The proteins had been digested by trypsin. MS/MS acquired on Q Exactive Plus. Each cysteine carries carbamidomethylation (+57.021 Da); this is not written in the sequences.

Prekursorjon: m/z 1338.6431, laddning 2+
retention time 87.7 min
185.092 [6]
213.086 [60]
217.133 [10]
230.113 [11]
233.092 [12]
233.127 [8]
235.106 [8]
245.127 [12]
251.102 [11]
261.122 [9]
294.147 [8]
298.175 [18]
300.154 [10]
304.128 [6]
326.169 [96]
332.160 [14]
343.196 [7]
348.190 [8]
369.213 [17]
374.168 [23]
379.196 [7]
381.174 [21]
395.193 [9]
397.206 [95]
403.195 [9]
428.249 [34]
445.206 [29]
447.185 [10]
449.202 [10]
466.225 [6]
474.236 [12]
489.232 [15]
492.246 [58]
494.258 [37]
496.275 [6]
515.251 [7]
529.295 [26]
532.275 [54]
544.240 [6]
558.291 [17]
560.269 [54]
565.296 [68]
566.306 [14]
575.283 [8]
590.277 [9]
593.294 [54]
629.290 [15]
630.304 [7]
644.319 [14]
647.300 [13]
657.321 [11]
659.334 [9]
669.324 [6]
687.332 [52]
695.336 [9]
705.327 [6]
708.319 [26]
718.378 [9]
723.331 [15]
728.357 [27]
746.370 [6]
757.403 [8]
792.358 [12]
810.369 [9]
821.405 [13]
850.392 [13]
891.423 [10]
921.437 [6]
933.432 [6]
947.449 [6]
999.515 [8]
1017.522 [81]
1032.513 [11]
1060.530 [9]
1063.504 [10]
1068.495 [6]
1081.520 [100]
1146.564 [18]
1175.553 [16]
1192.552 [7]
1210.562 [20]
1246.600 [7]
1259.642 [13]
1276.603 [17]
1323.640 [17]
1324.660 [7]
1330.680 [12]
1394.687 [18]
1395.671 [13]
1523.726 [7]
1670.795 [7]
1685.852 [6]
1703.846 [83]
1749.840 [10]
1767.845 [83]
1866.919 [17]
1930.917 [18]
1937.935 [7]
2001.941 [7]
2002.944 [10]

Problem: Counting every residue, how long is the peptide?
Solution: 23 residues.

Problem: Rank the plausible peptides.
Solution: YSVPDLAYPFEALEPYIDTPTM[Oxidation]K [almost certain]

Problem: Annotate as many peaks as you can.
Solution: 233.092 = b2-H2O, 251.102 = b2, 294.147 = y2, 300.154 = int. DLA, 326.169 = int. PDL, 332.160 = b3-H2O, 348.190 = int. LAY, 374.168 = int. PFE, 395.193 = y3, 397.206 = int. PDLA, 428.249 = y4-CH4SO, 445.206 = int. PFEA, 474.236 = y4-H2O, 489.232 = int. PYID, 492.246 = y4, 529.295 = y5-CH4SO, 544.240 = b5-H2O, 558.291 = int. PFEAL, 560.269 = int. PDLAY, 575.283 = y5-H2O, 590.277 = int. PYIDT, 593.294 = y5, 644.319 = y6-CH4SO, 657.321 = b6-H2O, 687.332 = int. PFEALE, 708.319 = y6, 718.378 = a7, 728.357 = b7-H2O, 746.370 = b7, 757.403 = y7-CH4SO, 821.405 = y7, 891.423 = b8-H2O, 1017.522 = y9-CH4SO, 1063.504 = y9-H2O, 1081.520 = y9, 1146.564 = y10-CH4SO, 1192.552 = y10-H2O, 1210.562 = y10, 1259.642 = y11-CH4SO, 1323.640 = y11, 1330.680 = y12-CH4SO, 1394.687 = y12, 1523.726 = y13, 1670.795 = y14, 1703.846 = y15-CH4SO, 1749.840 = y15-H2O, 1767.845 = y15, 1866.919 = y16-CH4SO, 1930.917 = y16, 1937.935 = y17-CH4SO, 2001.941 = y17, 2002.944 = y17 iso1

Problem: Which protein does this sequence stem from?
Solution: Superoxide dismutase (PTTT1_LOCUS13902, A0A8J9S3M0), residues 2 to 24.